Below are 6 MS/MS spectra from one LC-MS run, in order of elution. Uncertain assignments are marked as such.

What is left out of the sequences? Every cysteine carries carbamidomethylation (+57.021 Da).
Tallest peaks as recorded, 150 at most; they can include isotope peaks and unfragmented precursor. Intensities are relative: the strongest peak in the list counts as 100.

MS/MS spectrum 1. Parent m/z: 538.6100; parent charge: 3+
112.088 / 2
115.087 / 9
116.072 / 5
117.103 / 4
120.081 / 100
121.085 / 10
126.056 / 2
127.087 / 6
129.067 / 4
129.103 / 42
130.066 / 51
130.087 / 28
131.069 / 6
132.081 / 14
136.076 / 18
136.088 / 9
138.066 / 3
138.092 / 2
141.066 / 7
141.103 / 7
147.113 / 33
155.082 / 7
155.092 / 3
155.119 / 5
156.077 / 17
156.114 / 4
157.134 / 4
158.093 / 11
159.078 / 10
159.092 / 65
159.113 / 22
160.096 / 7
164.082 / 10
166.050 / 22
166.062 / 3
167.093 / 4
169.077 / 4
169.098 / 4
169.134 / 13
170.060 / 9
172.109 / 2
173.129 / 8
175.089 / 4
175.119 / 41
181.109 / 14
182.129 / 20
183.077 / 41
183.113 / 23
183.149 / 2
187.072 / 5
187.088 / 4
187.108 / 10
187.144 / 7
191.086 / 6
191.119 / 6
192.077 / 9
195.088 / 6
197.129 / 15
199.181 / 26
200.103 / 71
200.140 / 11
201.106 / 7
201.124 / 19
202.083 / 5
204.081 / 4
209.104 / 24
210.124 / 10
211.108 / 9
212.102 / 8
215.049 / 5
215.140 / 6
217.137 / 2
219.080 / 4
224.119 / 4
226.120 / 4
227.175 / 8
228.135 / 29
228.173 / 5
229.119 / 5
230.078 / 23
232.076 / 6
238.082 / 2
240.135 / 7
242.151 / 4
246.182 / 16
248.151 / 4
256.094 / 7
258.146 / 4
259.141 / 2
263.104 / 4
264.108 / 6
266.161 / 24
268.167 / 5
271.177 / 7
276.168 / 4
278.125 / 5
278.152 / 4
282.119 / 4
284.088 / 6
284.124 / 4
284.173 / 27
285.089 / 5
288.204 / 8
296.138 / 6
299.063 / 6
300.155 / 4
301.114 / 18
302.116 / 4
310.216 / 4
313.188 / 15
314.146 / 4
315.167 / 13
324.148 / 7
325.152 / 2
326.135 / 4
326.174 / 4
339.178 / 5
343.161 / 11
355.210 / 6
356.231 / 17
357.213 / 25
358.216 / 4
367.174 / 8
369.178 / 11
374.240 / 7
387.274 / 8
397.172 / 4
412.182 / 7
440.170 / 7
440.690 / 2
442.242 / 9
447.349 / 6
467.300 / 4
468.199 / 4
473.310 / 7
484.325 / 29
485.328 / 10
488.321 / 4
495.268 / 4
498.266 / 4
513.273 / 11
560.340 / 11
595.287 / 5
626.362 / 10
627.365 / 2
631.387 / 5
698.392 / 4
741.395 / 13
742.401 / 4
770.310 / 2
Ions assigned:
| m/z | ion |
|---|---|
| 120.081 | imm. F |
| 121.085 | imm. F 13C |
| 129.103 | y(1)-H2O |
| 130.087 | y(1)-NH3 |
| 147.113 | y(1) |
| 172.109 | a(2) |
| 183.077 | b(2)-NH3 |
| 200.103 | b(2) |
| 201.106 | b(2) 13C |
| 266.161 | y(2)-H2O |
| 278.125 | internal SAH-H2O |
| 284.173 | y(2) |
| 296.138 | internal SAH |
| 300.155 | internal N[+0.9840]LA |
| 301.114 | internal NDA |
| 302.116 | internal NDA 13C |
| 313.188 | b(3) |
| 343.161 | internal IND |
| 355.210 | y(3) |
| 367.174 | internal ASAH |
| 442.242 | y(4) |
| 495.268 | y(5)-H2O |
| 626.362 | y(6) |
| 627.365 | y(6) 13C |
| 741.395 | y(7) |
| 742.401 | y(7) 13C |
Proposed peptides:
1. AQIINDAFN[+0.9840]LASAHK, probability 85%

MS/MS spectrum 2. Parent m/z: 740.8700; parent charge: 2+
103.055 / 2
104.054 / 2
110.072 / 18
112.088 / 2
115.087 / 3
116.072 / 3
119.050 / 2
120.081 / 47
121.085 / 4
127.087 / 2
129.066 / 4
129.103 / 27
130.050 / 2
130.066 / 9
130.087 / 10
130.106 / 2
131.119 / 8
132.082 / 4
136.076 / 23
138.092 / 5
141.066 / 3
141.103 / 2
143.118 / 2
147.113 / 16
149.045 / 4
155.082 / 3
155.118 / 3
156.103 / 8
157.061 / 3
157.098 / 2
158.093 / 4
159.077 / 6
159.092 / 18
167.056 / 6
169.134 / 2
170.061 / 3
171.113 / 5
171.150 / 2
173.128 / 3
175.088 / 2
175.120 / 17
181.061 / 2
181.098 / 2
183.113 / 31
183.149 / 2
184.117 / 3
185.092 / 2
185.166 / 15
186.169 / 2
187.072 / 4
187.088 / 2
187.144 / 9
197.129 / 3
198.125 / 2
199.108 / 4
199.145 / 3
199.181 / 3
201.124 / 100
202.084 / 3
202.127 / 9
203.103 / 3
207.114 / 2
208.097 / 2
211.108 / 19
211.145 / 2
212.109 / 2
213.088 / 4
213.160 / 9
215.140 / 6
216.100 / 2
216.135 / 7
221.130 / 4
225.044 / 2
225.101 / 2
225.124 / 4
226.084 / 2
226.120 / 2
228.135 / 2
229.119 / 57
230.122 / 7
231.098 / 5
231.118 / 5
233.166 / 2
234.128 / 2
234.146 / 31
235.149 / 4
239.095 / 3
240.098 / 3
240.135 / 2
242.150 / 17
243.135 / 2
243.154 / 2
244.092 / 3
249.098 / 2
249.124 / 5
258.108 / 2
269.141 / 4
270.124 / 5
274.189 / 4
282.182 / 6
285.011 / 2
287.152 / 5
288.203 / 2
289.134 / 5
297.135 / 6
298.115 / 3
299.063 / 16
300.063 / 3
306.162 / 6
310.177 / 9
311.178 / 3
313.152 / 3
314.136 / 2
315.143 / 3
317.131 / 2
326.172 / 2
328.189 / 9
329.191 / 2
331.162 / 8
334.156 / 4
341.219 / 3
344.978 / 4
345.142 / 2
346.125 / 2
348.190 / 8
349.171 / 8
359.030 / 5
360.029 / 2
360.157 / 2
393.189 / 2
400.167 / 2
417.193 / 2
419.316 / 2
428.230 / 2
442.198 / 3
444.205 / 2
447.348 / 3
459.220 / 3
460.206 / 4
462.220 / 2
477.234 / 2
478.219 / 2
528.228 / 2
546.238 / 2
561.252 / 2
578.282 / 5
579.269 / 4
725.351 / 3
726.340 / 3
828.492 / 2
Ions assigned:
| m/z | ion |
|---|---|
| 120.081 | imm. F |
| 121.085 | imm. F 13C |
| 129.103 | y(1)-H2O |
| 130.087 | y(1)-NH3 |
| 147.113 | y(1) |
| 159.092 | imm. W |
| 171.150 | internal VV-CO |
| 185.166 | internal VL-CO |
| 186.169 | internal VL-CO 13C |
| 199.145 | internal VV |
| 201.124 | a(2) |
| 202.084 | internal NS |
| 202.127 | a(2) 13C |
| 203.103 | internal TE-CO |
| 211.108 | b(2)-H2O |
| 212.109 | b(2)-H2O 13C |
| 213.088 | internal TE-H2O |
| 213.160 | internal VL |
| 215.140 | internal LQ[+0.9840]-CO |
| 216.135 | y(2)-H2O |
| 221.130 | internal FT-CO |
| 229.119 | b(2) |
| 230.122 | b(2) 13C |
| 231.098 | internal TE |
| 234.146 | y(2) |
| 235.149 | y(2) 13C |
| 243.135 | internal LQ[+0.9840] |
| 249.124 | internal FT |
| 306.162 | internal WF-CO |
| 310.177 | b(3)-H2O |
| 311.178 | b(3)-H2O 13C |
| 328.189 | b(3) |
| 329.191 | b(3) 13C |
| 331.162 | y(3)-NH3 |
| 334.156 | internal WF |
| 345.142 | internal TEN |
| 348.190 | y(3) |
| 459.220 | y(4)-H2O |
| 460.206 | y(4)-NH3 |
| 477.234 | y(4) |
| 561.252 | y(5)-NH3 |
| 578.282 | y(5) |
| 725.351 | y(6) |
Proposed peptides:
1. EVVLQ[+0.9840]WFTENSK, probability 98%

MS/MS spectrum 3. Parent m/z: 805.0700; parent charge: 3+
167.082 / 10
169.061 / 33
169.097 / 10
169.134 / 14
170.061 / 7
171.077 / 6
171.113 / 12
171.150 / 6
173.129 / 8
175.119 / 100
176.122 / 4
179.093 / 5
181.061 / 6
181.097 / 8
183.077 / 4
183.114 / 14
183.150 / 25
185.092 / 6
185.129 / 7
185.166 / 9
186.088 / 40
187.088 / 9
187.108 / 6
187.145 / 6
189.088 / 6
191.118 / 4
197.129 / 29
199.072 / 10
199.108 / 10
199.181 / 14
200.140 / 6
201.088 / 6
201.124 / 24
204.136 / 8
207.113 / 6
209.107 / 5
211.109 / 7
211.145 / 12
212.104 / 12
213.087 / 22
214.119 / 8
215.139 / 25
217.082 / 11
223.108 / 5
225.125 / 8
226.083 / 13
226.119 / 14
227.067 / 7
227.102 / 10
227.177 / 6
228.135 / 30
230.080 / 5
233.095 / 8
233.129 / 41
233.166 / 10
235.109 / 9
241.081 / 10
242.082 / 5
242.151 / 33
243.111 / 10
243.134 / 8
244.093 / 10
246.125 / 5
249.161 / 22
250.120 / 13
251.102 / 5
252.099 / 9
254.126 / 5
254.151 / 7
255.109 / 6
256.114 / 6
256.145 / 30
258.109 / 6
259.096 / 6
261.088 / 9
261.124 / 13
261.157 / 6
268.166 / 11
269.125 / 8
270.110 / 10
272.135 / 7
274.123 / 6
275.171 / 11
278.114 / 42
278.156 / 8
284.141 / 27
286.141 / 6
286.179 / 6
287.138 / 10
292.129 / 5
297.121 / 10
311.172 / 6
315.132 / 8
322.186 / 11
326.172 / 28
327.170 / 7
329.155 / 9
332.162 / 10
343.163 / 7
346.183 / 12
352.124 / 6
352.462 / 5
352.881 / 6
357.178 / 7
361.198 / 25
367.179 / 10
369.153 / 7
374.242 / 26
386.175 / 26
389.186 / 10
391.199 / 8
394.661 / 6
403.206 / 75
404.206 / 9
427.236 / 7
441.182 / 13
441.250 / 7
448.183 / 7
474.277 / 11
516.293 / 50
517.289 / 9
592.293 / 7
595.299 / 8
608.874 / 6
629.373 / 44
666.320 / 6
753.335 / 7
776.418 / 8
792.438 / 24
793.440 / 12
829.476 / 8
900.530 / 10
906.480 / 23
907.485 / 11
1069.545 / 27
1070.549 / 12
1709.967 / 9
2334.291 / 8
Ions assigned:
| m/z | ion |
|---|---|
| 169.061 | b(2)-NH3 |
| 175.119 | y(1) |
| 176.122 | y(1) 13C |
| 186.088 | b(2) |
| 228.135 | internal IGG |
| 242.151 | internal AGI |
| 269.125 | b(3)-H2O |
| 270.110 | b(3)-NH3 |
| 272.135 | y(2)-NH3 |
| 287.138 | b(3) |
| 292.129 | internal YAG |
| 297.121 | internal ENA-H2O |
| 315.132 | internal ENA |
| 329.155 | y(3)-NH3 |
| 332.162 | internal PYA |
| 346.183 | y(3) |
| 357.178 | internal IEN |
| 386.175 | y(4)-NH3 |
| 389.186 | internal PYAG |
| 391.199 | internal IYN |
| 403.206 | y(4) |
| 404.206 | y(4) 13C |
| 441.182 | internal YNY |
| 516.293 | y(5) |
| 629.373 | y(6) |
| 792.438 | y(7) |
| 793.440 | y(7) 13C |
| 906.480 | y(8) |
| 907.485 | y(8) 13C |
| 1069.545 | y(9) |
| 1070.549 | y(9) 13C |
Proposed peptides:
1. GQTPYAGIENAEIYNYLIGGNR, probability 90%

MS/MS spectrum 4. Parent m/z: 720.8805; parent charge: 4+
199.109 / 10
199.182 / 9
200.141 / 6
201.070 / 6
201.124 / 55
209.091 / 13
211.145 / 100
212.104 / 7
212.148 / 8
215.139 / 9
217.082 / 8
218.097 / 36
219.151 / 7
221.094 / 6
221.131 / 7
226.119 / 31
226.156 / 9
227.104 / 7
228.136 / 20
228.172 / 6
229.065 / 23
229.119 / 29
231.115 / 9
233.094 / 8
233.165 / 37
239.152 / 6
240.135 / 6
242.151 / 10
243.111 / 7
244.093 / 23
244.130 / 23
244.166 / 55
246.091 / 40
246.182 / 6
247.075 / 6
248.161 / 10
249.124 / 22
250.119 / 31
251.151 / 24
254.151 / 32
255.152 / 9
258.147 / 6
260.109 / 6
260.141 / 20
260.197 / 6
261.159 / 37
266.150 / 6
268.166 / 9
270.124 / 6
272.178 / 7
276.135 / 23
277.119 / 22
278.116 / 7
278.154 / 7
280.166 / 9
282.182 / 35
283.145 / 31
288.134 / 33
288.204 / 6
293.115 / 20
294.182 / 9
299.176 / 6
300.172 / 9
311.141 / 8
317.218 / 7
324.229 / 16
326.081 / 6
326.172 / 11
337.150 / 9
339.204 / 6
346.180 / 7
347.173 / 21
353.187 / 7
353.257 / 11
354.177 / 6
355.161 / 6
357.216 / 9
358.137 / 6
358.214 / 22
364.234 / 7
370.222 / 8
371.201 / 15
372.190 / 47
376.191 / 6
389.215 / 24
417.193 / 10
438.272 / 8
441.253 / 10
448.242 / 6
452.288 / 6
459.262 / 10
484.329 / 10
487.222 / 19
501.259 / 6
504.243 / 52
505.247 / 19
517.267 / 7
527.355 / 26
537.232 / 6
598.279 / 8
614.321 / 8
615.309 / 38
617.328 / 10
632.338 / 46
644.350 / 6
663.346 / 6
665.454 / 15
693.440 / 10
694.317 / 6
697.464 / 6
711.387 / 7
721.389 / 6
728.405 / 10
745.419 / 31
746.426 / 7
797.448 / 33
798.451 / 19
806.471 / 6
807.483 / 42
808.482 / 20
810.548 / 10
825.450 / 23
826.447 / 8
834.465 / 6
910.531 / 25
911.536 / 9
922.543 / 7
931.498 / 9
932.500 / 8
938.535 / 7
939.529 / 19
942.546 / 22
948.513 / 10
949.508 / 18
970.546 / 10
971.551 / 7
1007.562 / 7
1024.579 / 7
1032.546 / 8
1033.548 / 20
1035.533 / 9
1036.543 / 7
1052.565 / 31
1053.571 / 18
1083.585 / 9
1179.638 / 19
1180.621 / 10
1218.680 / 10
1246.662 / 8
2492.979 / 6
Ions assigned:
| m/z | ion |
|---|---|
| 218.097 | a(2) |
| 229.065 | b(2)-NH3 |
| 244.130 | y(2)-NH3 |
| 246.091 | b(2) |
| 261.159 | y(2) |
| 324.229 | internal PLL |
| 357.216 | internal LKD |
| 358.137 | internal DQN |
| 358.214 | internal PLF |
| 370.222 | internal NVR |
| 372.190 | y(3)-NH3 |
| 389.215 | y(3) |
| 438.272 | internal PLLN |
| 459.262 | internal PLFT |
| 487.222 | y(4)-NH3 |
| 501.259 | internal MNVR |
| 504.243 | y(4) |
| 505.247 | y(4) 13C |
| 598.279 | b(5)-NH3 |
| 614.321 | y(5)-H2O |
| 615.309 | b(5) |
| 632.338 | y(5) |
| 728.405 | y(6)-NH3 |
| 745.419 | y(6) |
| 746.426 | y(6) 13C |
| 797.448 | a(7) |
| 798.451 | a(7) 13C |
| 825.450 | b(7) |
| 826.447 | b(7) 13C |
| 910.531 | a(8) |
| 911.536 | a(8) 13C |
| 931.498 | y(7) |
| 932.500 | y(7) 13C |
| 938.535 | b(8) |
| 1024.579 | a(9) |
| 1032.546 | y(8) |
| 1035.533 | b(9)-NH3 |
| 1036.543 | b(9)-NH3 13C |
| 1052.565 | b(9) |
| 1053.571 | b(9) 13C |
| 1179.638 | y(9) |
| 1180.621 | b(19)-NH3++ |
| 1246.662 | b(20)++ |
Proposed peptides:
1. NMNVRPLLNYFEPLFTWLKDQNK, probability 99%

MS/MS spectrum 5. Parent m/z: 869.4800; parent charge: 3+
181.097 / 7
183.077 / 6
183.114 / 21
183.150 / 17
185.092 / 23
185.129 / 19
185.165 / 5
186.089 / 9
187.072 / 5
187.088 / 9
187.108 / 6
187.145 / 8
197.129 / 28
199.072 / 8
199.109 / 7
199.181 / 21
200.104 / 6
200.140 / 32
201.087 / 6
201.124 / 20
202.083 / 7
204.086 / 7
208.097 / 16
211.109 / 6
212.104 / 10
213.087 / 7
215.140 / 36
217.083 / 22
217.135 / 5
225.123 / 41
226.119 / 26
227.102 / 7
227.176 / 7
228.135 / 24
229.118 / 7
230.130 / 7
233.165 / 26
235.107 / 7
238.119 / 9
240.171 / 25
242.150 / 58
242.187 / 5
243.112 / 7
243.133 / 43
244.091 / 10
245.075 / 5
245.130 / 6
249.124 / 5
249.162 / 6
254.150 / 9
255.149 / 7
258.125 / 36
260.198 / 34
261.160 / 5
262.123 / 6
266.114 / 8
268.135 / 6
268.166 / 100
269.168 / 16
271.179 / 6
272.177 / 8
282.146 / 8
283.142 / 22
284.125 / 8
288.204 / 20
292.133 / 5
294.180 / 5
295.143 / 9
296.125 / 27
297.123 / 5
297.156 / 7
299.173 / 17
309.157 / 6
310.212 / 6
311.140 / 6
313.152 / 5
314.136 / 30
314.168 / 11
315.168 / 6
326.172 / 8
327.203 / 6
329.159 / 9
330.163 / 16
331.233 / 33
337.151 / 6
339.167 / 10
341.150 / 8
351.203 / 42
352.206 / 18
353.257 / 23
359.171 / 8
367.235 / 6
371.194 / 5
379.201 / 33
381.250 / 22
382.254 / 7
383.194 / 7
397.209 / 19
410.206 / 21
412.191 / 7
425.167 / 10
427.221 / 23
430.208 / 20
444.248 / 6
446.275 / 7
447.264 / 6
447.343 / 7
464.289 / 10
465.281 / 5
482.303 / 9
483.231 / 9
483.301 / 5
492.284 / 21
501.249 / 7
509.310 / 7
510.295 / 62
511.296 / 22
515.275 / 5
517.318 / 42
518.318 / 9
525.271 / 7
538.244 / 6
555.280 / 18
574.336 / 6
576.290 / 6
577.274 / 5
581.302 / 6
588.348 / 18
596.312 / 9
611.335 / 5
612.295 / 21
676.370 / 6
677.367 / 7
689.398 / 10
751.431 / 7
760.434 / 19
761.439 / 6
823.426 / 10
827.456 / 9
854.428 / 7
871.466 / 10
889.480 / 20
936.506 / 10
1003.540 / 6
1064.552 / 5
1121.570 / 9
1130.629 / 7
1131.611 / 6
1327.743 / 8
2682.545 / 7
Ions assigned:
| m/z | ion |
|---|---|
| 225.123 | b(2)-NH3 |
| 228.135 | internal GLG |
| 242.150 | b(2) |
| 242.187 | y(2)-H2O |
| 260.198 | y(2) |
| 268.166 | internal PGL |
| 269.168 | internal PGL 13C |
| 283.142 | internal QPG |
| 296.125 | internal EPS-H2O |
| 299.173 | internal LQG |
| 314.136 | internal EPS |
| 329.159 | internal AWA |
| 331.233 | y(3) |
| 359.171 | internal TAW |
| 371.194 | internal ELQ |
| 379.201 | b(4)-NH3 |
| 381.250 | internal PGLL |
| 382.254 | internal PGLL 13C |
| 427.221 | internal LEPS |
| 430.208 | internal ATAW |
| 492.284 | b(5)-NH3 |
| 509.310 | b(5) |
| 510.295 | internal PGLLE |
| 511.296 | internal PGLLE 13C |
| 517.318 | y(4) |
| 518.318 | y(4) 13C |
| 555.280 | internal PSELQ |
| 588.348 | y(5) |
| 689.398 | y(6) |
| 751.431 | b(7) |
| 760.434 | y(7) |
| 761.439 | y(7) 13C |
| 827.456 | y(16)-NH3++ |
| 871.466 | y(8)-H2O |
| 889.480 | y(8) |
| 1064.552 | b(10) |
| 1130.629 | y(11) |
Proposed peptides:
1. LQPGLLEPSELQGLGALEATAWALK via the M+1 peak, probability 40%
2. LQ[+0.9840]PGLLEPSELQGLGALEATAWALK, probability 40%
3. LQPGLLEPSELQ[+0.9840]GLGALEATAWALK, probability 5%

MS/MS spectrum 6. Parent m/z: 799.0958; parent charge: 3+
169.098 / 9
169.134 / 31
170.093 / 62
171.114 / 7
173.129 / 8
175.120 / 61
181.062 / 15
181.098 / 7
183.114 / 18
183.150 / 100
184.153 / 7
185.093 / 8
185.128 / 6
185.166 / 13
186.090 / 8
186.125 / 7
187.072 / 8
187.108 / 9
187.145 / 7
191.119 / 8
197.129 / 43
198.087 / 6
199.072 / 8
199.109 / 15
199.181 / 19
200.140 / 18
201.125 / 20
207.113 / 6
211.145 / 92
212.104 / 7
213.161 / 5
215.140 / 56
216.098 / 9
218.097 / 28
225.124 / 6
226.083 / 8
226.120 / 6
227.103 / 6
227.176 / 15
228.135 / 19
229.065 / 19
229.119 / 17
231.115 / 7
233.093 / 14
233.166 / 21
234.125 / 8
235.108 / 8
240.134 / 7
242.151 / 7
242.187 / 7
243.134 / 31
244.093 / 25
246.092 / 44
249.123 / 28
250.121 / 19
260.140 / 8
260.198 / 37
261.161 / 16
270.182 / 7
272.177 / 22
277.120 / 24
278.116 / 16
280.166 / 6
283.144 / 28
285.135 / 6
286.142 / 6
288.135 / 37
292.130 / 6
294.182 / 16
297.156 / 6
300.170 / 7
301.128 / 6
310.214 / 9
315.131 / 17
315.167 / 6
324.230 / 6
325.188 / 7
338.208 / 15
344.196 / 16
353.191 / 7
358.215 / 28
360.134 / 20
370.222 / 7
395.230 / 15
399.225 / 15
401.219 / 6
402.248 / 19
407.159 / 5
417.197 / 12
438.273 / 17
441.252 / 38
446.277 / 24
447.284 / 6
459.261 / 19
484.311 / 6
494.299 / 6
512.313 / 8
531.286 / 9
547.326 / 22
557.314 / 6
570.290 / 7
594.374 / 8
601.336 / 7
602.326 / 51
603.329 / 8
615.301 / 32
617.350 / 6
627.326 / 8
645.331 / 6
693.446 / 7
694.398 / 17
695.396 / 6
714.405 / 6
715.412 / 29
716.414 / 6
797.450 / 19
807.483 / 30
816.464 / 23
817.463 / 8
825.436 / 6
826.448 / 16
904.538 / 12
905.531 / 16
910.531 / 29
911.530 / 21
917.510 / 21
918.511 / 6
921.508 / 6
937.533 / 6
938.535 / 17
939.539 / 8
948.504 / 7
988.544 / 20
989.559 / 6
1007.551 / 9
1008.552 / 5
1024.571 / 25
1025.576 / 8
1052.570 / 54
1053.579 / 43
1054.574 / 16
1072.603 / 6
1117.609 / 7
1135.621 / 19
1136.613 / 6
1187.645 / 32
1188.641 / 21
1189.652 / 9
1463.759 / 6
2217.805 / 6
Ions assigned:
| m/z | ion |
|---|---|
| 218.097 | a(2) |
| 229.065 | b(2)-NH3 |
| 242.187 | y(2)-H2O |
| 246.092 | b(2) |
| 260.198 | y(2) |
| 360.134 | b(3) |
| 446.277 | y(3) |
| 447.284 | y(3) 13C |
| 547.326 | y(4) |
| 615.301 | b(5) |
| 694.398 | y(5) |
| 695.396 | y(5) 13C |
| 797.450 | a(7) |
| 807.483 | y(6) |
| 825.436 | b(7) |
| 904.538 | y(7) |
| 910.531 | a(8) |
| 911.530 | a(8) 13C |
| 921.508 | b(8)-NH3 |
| 938.535 | b(8) |
| 939.539 | b(8) 13C |
| 1024.571 | a(9) |
| 1025.576 | a(9) 13C |
| 1052.570 | b(9) |
| 1053.579 | b(9) 13C |
| 1054.574 | b(9) 13C2 |
Proposed peptides:
1. NMNVRPLLNYFEPLFTWLK, probability 99%

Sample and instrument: Species sampled: Homo sapiens. Urinary exosomes isolated from human urine; proteins digested, peptides fractionated for deep proteome analysis; ubiquitin-remnant (K-GG) peptides enriched by immunoprecipitation; LC-MS/MS on Q Exactive. The sample: material: urinary exosomes. The sample was digested using trypsin. The technique used to fragment the peptides was HCD.